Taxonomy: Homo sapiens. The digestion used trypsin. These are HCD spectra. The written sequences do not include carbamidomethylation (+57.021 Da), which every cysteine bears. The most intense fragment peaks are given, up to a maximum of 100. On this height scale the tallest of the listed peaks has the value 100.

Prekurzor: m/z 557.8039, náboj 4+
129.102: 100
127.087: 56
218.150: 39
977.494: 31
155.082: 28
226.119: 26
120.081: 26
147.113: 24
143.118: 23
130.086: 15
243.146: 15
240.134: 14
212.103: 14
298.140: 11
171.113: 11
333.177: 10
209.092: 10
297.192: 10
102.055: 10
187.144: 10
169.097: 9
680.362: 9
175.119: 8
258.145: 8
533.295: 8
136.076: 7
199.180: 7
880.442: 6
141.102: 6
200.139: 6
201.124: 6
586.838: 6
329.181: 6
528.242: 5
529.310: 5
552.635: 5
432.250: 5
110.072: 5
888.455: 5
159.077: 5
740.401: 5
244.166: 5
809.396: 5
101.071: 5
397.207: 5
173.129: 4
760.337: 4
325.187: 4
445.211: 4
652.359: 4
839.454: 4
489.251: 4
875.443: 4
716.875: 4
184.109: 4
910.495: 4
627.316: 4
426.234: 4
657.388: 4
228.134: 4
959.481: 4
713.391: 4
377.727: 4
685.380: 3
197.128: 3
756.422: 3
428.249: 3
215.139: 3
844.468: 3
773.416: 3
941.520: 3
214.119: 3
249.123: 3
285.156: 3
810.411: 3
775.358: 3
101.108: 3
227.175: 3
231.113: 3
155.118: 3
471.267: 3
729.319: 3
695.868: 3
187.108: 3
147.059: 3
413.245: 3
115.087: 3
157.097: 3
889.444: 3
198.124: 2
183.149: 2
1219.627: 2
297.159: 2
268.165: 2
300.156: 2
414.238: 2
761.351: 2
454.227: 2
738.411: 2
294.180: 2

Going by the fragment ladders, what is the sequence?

The precursor's neutral mass is 2227.186 Da, given m/z 557.8039 and charge 4+.

The y ladder begins at 19.018 (water plus a proton) and is read from the C-terminus:
y1 147.113: +128.095 = K
y2 218.150: +71.037 = A
y3 333.177: +115.027 = D
y4 432.250: +99.073 = V
y5 533.295: +101.045 = T
y6 680.362: +147.067 = F
y7 809.396: +129.034 = E
y8 880.442: +71.046 = A
y9 977.494: +97.052 = P
y11 1219.627: +242.133 = a gap that fits E + L/I, or K + N (order open)
The last y ion falls 1008.57 short of MH+, which corresponds to a gap that this step does not resolve

In the b series, reading runs from the N-terminus and begins at a proton (1.007):
b2 155.082: +154.075 = a gap that fits G + P (order open)
b3 212.103: +57.021 = G
b4 325.187: +113.084 = L/I
b5 454.227: +129.040 = E
b ion 740.401: +286.174 = a gap that this step does not resolve
b ion 839.454: +99.053 = V
b ion 910.495: +71.041 = A

b 910.495 plus y 1219.627 differs from the neutral mass plus two protons by 99.08 = V

Together the steps give <154.075>GLE<286.174>VAV<242.133>PAEFTVDAK, with each open stretch written as its mass. I and L are not distinguished.

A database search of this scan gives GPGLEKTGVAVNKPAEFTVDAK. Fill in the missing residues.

Gap 154.075 -> GP (154.074)
Gap 286.174 -> KTG (286.164)
Gap 242.133 -> NK (242.138)
Calculated mass 2227.185 Da; observed 2227.186 Da.

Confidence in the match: 99%
Assignments:
- Imm-K, 101.108
- Imm-E, 102.055
- Imm-F, 120.081
- a(2), 127.087
- y(1)-H2O, 129.102
- y(1)-NH3, 130.086
- int. PA-CO, 141.102
- int. GL-CO, 143.118
- y(1), 147.113
- b(2), 155.082
- int. GV, 157.097
- int. TG, 159.077
- int. PA, 169.097
- int. GL, 171.113
- a(3), 184.109
- y(2)-H2O, 200.139
- y(2)-NH3, 201.124
- b(3), 212.103
- int. VN, 214.119
- y(2), 218.150
- int. GVA, 228.134
- int. FT-H2O, 231.113
- int. NK, 243.146
- int. FT, 249.123
- y(5)-H2O^2+, 258.145
- int. PGL, 268.165
- int. AVN, 285.156
- a(4), 297.192
- int. PAE, 298.140
- int. GLE, 300.156
- b(4), 325.187
- int. TGVA, 329.181
- y(3), 333.177
- int. PGLE, 397.207
- y(4)-H2O, 414.238
- a(5), 426.234
- int. GLEK, 428.249
- y(4), 432.250
- int. PAEF, 445.211
- b(5), 454.227
- y(9)^2+, 489.251
- y(5), 533.295
- y(6), 680.362
- b(8), 740.401
- y(15)^2+, 773.416
- y(7), 809.396
- b(9), 839.454
- y(8), 880.442
- b(10), 910.495
- y(9)-H2O, 959.481
- y(9), 977.494
- y(11), 1219.627